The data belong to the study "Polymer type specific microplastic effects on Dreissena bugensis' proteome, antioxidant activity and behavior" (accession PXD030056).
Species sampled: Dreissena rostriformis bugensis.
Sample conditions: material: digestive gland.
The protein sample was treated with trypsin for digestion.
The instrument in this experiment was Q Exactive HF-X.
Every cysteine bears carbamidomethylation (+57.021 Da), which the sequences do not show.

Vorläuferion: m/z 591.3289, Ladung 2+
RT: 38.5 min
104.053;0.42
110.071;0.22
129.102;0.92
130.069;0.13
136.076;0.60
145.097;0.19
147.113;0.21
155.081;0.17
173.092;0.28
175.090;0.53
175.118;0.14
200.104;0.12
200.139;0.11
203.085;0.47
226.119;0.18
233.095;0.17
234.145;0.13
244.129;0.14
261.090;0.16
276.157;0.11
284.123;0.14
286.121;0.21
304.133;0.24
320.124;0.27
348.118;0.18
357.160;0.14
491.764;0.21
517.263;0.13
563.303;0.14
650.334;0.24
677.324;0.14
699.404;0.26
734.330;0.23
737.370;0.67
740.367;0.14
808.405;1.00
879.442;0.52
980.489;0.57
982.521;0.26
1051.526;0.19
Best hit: AKPGEPGELVGK (0.90)
Chemical formula: C52H88N14O17 | Precursor error: -1.6 ppm | Intensity explained: 17% | Cleavages seen: 3 of 11 | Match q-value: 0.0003 | Precursor neutral mass: 1180.643 Da | Residues whose order the peaks leave open: A1-K2, P3-E5, P6-G11
Peak annotations:
mz,ion
147.113,y1+
699.404,y7+
982.521,y10+
491.764,y10++
200.139,b2+
129.102,y1-H2O+